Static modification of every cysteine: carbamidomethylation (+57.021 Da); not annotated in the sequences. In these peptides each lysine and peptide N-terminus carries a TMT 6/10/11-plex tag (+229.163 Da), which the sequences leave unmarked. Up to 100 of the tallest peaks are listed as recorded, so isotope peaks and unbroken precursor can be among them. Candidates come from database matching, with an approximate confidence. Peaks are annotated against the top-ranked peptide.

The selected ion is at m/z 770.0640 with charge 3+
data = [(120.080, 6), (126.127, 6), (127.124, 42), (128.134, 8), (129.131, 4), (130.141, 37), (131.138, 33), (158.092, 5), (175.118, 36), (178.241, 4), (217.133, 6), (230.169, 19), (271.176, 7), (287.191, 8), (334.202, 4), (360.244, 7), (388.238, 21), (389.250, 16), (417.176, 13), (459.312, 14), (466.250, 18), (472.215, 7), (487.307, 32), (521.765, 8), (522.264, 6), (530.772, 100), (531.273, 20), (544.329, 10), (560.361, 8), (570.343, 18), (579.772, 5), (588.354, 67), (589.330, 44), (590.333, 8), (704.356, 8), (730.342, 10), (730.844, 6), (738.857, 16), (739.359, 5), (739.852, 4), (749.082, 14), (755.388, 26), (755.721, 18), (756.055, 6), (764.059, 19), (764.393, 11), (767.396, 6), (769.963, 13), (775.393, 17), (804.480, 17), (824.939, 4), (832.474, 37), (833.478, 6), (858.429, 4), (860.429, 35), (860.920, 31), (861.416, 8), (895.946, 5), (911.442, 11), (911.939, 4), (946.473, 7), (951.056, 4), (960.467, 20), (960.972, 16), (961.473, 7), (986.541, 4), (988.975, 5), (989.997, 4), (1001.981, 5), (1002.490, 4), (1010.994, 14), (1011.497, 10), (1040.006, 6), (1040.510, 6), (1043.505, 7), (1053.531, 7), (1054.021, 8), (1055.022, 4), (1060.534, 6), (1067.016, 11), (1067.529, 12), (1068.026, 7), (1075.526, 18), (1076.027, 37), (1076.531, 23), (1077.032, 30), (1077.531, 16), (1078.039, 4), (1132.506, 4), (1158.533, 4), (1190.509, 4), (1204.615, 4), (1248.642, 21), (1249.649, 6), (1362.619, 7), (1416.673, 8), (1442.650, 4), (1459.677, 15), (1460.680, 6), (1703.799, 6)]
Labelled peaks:
* 120.080 = imm(F)
* 126.127 = tag reporter
* 127.124 = tag reporter
* 128.134 = tag reporter
* 129.131 = tag reporter
* 130.141 = tag reporter
* 131.138 = tag reporter
* 158.092 = y1-17
* 175.118 = y1
* 230.169 = cleaved tag
* 271.176 = y2-17
* 287.191 = b1
* 360.244 = a2
* 388.238 = b2
* 389.250 = y3
* 417.176 = int PGFD
* 459.312 = a3
* 466.250 = y8^2
* 472.215 = int DERA
* 487.307 = b3
* 521.765 = y9-18^2
* 522.264 = y9-18^2 M+1
* 530.772 = y9^2
* 531.273 = y9^2 M+1
* 560.361 = a4
* 570.343 = b4-18
* 579.772 = y10-17^2
* 588.354 = b4
* 589.330 = y5
* 590.333 = y5 M+1
* 704.356 = y6
* 730.342 = y13-17^2
* 730.844 = y13-17^2 M+1
* 738.857 = y13^2
* 739.359 = y13^2 M+1
* 764.059 = precursor-18^3
* 764.393 = precursor-18^3 M+1
* 767.396 = b12^2
* 775.393 = y7
* 804.480 = a6
* 832.474 = b6
* 833.478 = b6 M+1
* 860.429 = b14^2
* 860.920 = y15^2
* 861.416 = y15^2 M+1
* 895.946 = b15^2
* 911.442 = y16^2
* 911.939 = y16^2 M+1
* 960.467 = b16^2
* 960.972 = b16^2 M+1
* 961.473 = b16^2 M+2
* 986.541 = b8
* 1001.981 = b17-18^2
* 1002.490 = b17-18^2 M+1
* 1010.994 = b17^2
* 1011.497 = b17^2 M+1
* 1043.505 = y9-17
* 1060.534 = y9
* 1158.533 = y10-17
* 1248.642 = b10
* 1249.649 = b10 M+1
* 1362.619 = y12-17
* 1459.677 = y13-17
* 1460.680 = y13-17 M+1
* 1703.799 = y15-17
Suggested sequence: GTVTPFPGFDERADAETLR
Confidence: high, 99%
PTMs: only the fixed ones; Molecular formula: C99[13C]4H159N26[15N]O33; Precursor error: +0.2 ppm; Explained intensity: 75%; Cleavages seen: 15 of 18; Protein match: Annexin (ANXA5, A0ABI7XV86); Position in protein: 9-27; Taxon: Felis catus; Precursor neutral mass: 2307.170 Da

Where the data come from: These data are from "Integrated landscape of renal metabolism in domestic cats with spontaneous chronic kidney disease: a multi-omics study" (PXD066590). The specimen is from Felis catus. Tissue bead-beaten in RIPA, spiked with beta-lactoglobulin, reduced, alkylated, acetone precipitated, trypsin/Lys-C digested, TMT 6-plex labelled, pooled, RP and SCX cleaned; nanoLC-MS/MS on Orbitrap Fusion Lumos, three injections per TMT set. Sample conditions: material: kidney medulla. The digestion used trypsin. Spectra from Orbitrap Fusion Lumos.